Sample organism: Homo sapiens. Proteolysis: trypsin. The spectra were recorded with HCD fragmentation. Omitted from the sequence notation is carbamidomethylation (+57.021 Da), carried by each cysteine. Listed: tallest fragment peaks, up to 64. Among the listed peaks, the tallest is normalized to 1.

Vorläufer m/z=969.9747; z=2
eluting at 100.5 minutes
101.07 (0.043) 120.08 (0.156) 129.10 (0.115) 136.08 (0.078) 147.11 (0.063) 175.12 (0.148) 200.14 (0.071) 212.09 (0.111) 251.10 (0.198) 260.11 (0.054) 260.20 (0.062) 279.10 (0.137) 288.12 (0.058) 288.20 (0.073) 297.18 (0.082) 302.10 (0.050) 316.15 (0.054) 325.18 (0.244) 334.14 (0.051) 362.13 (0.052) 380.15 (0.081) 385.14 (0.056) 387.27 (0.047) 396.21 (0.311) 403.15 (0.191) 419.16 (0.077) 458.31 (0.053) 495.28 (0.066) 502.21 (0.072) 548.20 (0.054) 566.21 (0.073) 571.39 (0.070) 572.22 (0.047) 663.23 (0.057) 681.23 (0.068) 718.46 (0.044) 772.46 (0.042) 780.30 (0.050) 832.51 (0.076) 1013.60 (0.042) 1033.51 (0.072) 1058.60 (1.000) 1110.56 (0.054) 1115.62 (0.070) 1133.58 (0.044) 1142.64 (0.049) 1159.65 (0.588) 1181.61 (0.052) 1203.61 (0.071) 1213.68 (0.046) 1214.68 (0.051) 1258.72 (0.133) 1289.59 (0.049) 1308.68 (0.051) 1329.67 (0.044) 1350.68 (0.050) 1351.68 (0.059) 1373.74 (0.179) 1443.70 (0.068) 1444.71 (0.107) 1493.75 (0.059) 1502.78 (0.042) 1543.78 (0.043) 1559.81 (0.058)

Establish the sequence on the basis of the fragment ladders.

Precursor m/z 969.9747, charge 2+, neutral mass 1937.935 Da.

y ladder (C-terminus first), start = water + proton (19.018):
y1 175.12: +156.10 = R
y2 288.20: +113.08 = L/I
y3 387.27: +99.07 = V
y4 458.31: +71.04 = A
y5 571.39: +113.08 = L/I
y6 718.46: +147.07 = F
y7 832.51: +114.05 = N
y9 1058.60: +226.09 = maybe E + P; order not shown
y10 1159.65: +101.05 = T
y11 1258.72: +99.07 = V
y12 1373.74: +115.02 = D
y13 1502.78: +129.04 = E
y14 1559.81: +57.03 = G
What remains between the final y ion and the whole peptide (MH+)? 379.13 = residues left unassigned

Here is the b series, read from the N-terminus and starting from a proton (1.007):
b2 279.10: +278.09 = maybe D + Y, or F + M, or M + M(+15.99); order not shown
b3 380.15: +101.05 = T
b ion 566.21: +186.06 = maybe W, or A + D, or E + G; order not shown
b ion 681.23: +115.02 = D
b ion 780.30: +99.07 = V

Partial sequence: [278.09]TGEDVT[226.09]NFLAVLR. L = Leu or Ile.

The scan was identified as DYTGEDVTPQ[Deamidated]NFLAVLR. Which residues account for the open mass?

DY accounts for the 278.09 gap (calc. 278.090).
PQ[Deamidated] accounts for the 226.09 gap (calc. 226.095).
Total: 1937.937 Da calculated, 1937.935 Da from the precursor.

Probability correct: 0.90
Other contenders: DYTGEDVTPQN[Deamidated]FLAVLR (prob. 0.05)
Annotated peaks (first sequence): F immonium = 120.08; Y immonium = 136.08; y1 = 175.12; a2 = 251.10; b2 = 279.10; TGE internal = 288.12; y2 = 288.20; GED internal = 302.10; DVT internal = 316.15; b3-H2O = 362.13; b3 = 380.15; y3 = 387.27; TGED internal = 403.15; b4-H2O = 419.16; y4 = 458.31; b5-H2O = 548.20; b5 = 566.21; y5 = 571.39; b6-H2O = 663.23; b6 = 681.23; y6 = 718.46; b7 = 780.30; y7 = 832.51; y9 = 1058.60; y10 = 1159.65; y11 = 1258.72; y12 = 1373.74; y13 = 1502.78; y14 = 1559.81